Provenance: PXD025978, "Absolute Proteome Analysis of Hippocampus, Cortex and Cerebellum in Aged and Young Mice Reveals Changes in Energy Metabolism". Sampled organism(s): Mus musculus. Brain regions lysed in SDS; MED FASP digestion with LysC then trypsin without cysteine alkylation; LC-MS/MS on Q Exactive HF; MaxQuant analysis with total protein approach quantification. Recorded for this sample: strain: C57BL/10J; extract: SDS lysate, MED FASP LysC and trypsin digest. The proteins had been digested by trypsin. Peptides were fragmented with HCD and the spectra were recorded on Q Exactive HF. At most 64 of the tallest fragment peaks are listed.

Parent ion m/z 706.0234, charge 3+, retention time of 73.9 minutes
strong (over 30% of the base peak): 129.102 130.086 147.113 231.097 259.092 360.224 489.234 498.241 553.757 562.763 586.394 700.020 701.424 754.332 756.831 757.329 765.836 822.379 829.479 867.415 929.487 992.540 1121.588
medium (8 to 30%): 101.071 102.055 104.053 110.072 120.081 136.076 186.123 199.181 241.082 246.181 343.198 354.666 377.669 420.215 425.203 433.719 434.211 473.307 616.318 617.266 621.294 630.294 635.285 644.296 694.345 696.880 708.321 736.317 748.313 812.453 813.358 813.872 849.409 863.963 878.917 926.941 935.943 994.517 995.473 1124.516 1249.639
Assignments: 147.113 = y1 +K; 246.181 = y2 +V; 360.224 = y3 +N; 473.307 = y4 +L; 586.394 = y5 +L; 701.424 = y6 +D; 829.479 = y7 +Q; 992.540 = y8 +Y; 1121.588 = y9 +E; 1249.639 = y10 +Q; 863.963 = y14++; 929.487 = y15++ +M; 259.092 = b2 +EE; 617.266 = b5 +MAR; 754.332 = b6 +H; 377.669 = b6++; 867.415 = b7 +L; 434.211 = b7++; 995.473 = b8 +Q; 498.241 = b8++; 1124.516 = b9 +E; 562.763 = b9++; 644.296 = b10++ +Y; 708.321 = b11++ +Q; 765.836 = b12++ +D; 822.379 = b13++ +L; 878.917 = b14++ +L; 935.943 = b15++ +N; 129.102 = y1-H2O; 130.086 = y1-NH3; 343.198 = y3-NH3; 812.453 = y7-NH3; 616.318 = y10-H2O++; 241.082 = b2-H2O; 736.317 = b6-H2O; 849.409 = b7-H2O; 425.203 = b7-H2O++; 489.234 = b8-H2O++; 553.757 = b9-H2O++; 635.285 = b10-H2O++; 756.831 = b12-H2O++; 757.329 = b12-NH3++; 813.872 = b13-NH3++; 926.941 = b15-H2O++; 102.055 = a1; 231.097 = a2; 700.020 = p-H2O+++; 101.071 = imm. Q; 104.053 = imm. M; 110.072 = imm. H; 136.076 = imm. Y
Leading candidate: EEMARHLQEYQDLLNVK
Confidence: 99%
Chemical formula: C91H146N26O30S; Monoisotopic mass: 2115.0419 Da; Precursor error: +3.1 ppm; Bonds covered: 14 of 16; Source protein: Glial fibrillary acidic protein (Gfap, P03995); Taxon: Mus musculus; Observed mass: 2115.048 Da; Order taken from the database: A4-R5